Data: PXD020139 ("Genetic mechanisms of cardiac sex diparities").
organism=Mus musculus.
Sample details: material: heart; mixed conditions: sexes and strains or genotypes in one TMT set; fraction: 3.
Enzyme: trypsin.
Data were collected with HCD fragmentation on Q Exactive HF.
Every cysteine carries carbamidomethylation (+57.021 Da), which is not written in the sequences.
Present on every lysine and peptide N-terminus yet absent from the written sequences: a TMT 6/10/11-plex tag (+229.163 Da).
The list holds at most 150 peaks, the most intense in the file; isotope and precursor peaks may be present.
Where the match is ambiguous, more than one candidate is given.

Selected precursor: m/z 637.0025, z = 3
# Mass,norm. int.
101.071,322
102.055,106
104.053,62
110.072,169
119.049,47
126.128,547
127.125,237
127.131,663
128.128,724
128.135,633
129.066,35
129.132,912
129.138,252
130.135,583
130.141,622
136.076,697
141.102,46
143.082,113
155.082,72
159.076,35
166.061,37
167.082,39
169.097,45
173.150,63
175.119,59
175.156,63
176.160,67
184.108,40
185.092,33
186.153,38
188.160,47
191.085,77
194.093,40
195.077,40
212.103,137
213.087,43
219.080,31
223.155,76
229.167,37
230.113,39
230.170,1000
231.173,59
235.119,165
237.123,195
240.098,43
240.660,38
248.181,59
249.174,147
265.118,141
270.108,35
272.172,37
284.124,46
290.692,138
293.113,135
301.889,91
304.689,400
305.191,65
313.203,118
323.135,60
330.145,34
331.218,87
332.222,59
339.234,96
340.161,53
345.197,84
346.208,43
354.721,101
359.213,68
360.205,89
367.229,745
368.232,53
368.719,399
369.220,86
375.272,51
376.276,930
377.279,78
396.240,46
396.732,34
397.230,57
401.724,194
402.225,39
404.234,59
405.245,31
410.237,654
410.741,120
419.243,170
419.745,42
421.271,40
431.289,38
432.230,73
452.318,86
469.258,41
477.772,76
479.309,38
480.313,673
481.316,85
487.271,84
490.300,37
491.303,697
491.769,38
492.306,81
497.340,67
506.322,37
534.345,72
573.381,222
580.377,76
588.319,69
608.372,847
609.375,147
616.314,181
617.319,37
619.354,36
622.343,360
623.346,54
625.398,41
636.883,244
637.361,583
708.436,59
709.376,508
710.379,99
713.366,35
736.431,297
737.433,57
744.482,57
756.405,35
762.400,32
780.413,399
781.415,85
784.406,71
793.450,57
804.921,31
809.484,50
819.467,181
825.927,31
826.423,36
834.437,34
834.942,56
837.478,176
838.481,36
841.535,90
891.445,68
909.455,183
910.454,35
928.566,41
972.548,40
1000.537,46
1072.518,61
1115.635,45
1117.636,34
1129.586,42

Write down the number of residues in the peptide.
A total of 12 residues.

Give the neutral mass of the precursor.
M = (m/z − 1.00728) × 3 = 1907.986 Da.

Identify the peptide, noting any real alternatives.
HLQQTYEASMDK
Reliability: firm, 99%

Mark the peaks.
mz,ion
376.28,y1
491.30,y2
622.34,y3
709.38,y4
780.41,y5
909.46,y6
1072.52,y7
367.23,b1
480.31,b2
240.66,b2^2
608.37,b3
304.69,b3^2
736.43,b4
368.72,b4^2
837.48,b5
419.24,b5^2
1000.54,b6
1129.59,b7
762.40,y5-H2O
891.45,y6-H2O
360.21,b4-NH3^2
819.47,b5-H2O
410.24,b5-H2O^2
491.77,b6-H2O^2
339.23,a1
452.32,a2
580.38,a3
708.44,a4
809.48,a5
972.55,a6
159.08,internal AS
191.09,internal SM-CO
212.10,internal QT-H2O
219.08,internal SM
230.11,internal QT
237.12,internal TY-CO
265.12,internal TY
293.11,internal YE
101.07,Imm-Q
102.06,Imm-E
104.05,Imm-M
110.07,Imm-H
136.08,Imm-Y
230.17,cleaved tag
126.13,reporter ion
127.13,reporter ion
127.13,reporter ion
128.13,reporter ion
128.14,reporter ion
129.13,reporter ion
129.14,reporter ion
130.14,reporter ion
130.14,reporter ion
231.17,cleaved tag+i
305.19,b3^2+i
368.23,b1+i
369.22,b4^2+i
377.28,y1+i
410.74,b5-H2O^2+i
419.75,b5^2+i
481.32,b2+i
492.31,y2+i
609.38,b3+i
623.35,y3+i
710.38,y4+i
737.43,b4+i
781.42,y5+i
838.48,b5+i
910.45,y6+i

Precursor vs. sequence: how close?
Error +2.1 ppm vs. calculated m/z 637.0012.

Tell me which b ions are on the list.
b1, b2, b3, b4, b5, b6 and b7.

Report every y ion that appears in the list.
y1, y2, y3, y4, y5, y6 and y7.

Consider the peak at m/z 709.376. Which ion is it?
At m/z 709.376 the ion is y4, which denotes the last 4 residues (SMDK), charge 1+.